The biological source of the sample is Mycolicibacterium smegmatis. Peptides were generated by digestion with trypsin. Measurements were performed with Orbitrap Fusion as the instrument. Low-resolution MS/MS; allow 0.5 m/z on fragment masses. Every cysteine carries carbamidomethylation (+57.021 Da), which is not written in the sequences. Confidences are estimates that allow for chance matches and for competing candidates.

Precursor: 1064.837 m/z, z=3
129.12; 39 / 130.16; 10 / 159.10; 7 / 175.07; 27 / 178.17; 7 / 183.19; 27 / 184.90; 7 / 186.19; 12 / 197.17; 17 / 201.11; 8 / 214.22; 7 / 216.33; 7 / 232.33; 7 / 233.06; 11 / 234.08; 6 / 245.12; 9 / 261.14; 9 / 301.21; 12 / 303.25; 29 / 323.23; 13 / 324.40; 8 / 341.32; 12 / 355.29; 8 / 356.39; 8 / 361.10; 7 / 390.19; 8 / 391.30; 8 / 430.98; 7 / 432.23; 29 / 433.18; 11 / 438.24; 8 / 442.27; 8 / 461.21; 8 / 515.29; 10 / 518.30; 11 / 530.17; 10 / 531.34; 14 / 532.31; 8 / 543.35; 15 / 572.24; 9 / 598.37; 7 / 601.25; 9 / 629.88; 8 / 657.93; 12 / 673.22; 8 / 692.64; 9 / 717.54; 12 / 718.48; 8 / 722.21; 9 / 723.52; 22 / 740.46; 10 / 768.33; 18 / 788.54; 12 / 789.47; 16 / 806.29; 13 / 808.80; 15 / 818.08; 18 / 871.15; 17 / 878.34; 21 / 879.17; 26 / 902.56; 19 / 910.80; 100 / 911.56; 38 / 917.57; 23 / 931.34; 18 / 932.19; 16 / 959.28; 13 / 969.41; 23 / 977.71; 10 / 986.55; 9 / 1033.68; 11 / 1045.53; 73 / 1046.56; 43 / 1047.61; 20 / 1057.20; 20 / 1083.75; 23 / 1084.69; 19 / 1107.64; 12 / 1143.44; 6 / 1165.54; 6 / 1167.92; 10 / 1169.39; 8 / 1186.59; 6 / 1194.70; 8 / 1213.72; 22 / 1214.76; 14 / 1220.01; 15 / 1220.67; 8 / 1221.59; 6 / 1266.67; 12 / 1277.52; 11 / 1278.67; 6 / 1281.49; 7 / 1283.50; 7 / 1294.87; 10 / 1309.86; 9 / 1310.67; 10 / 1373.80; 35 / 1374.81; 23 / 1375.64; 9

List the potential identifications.
LFEAIGHPDKEMHEIPGANHYYAGPDQR - 0.98

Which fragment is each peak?
  175.07 y1
  233.06 a2
  261.14 b2
  303.25 y2
  390.19 b3
  461.21 b4
  515.29 y4
  572.24 y5
  723.52 y13++
  768.33 b7
  806.29 y7
  818.08 b14++
  969.41 y8
  1266.67 b22-H2O++
  1281.49 y22++

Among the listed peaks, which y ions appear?
y1, y2, y4, y5, y7, y8, y13 and y22.

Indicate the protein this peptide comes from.
Alpha/beta hydrolase fold protein (MSMEI_2029, I7FAC0), residues 349 to 376.

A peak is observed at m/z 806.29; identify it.
The peak at m/z 806.29 belongs to y7, i.e. the last 7 residues (YAGPDQR), charge 1+.